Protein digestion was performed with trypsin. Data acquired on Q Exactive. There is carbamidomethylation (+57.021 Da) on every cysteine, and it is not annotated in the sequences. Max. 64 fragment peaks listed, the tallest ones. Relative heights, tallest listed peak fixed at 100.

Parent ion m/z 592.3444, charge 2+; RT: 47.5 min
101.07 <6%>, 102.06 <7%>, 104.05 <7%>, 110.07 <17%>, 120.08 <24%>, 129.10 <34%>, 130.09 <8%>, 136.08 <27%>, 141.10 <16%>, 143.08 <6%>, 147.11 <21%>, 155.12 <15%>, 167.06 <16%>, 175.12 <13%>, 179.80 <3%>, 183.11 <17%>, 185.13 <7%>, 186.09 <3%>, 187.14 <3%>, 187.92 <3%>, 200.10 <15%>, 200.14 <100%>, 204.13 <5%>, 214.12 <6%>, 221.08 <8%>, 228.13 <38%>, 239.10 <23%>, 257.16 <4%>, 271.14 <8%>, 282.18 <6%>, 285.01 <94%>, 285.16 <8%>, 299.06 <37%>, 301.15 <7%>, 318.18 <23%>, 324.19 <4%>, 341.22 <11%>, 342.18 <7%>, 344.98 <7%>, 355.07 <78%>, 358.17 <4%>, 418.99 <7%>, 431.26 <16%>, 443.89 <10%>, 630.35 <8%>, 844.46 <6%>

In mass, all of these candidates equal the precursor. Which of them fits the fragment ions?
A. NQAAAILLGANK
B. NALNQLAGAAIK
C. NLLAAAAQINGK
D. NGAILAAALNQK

Option C.

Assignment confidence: 0.99
Assignments:
101.07 → imm Q
129.10 → y1-H2O
130.09 → y1-NH3
147.11 → y1
200.14 → a2
204.13 → y2
214.12 → int(AAA)
228.13 → b2
271.14 → int(AAQ)
285.16 → int(ING)
301.15 → y3-NH3
318.18 → y3
324.19 → b3-NH3
341.22 → b3
342.18 → int(AAAQ)
431.26 → y4
630.35 → y6